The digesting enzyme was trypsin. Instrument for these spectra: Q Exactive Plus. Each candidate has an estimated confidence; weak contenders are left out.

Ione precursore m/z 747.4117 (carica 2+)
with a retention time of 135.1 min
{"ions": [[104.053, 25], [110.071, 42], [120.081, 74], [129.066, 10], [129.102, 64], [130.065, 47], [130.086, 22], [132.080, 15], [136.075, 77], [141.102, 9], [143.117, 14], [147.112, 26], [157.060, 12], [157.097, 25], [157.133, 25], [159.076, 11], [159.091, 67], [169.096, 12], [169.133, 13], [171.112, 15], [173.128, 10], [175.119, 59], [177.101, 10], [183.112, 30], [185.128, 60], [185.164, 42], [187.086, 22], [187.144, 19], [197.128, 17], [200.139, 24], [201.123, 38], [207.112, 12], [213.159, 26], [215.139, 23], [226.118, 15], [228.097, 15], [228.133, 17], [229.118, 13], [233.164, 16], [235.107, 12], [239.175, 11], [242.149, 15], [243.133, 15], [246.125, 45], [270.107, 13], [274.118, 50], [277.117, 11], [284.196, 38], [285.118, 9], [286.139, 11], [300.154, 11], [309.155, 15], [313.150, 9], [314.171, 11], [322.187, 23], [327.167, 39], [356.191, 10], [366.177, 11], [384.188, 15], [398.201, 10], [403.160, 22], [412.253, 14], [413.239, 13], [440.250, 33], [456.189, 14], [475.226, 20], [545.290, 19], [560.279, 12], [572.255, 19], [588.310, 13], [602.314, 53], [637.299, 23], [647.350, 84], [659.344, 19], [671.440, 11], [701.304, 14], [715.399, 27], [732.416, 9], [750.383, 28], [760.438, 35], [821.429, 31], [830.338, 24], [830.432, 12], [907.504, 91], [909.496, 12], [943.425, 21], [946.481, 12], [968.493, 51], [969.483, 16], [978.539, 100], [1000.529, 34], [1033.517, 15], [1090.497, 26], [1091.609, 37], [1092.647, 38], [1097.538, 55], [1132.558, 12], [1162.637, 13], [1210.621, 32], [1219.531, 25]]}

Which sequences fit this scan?
LAVIEFAINSFNR (confidence 0.99)

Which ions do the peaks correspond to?
imm(F): 120.081
b2: 185.128
y1: 175.119
y9: 1097.538
y8: 968.493
b3: 284.196
y10: 1210.621
y7: 821.429
y6: 750.383
a2: 157.133
y5: 637.299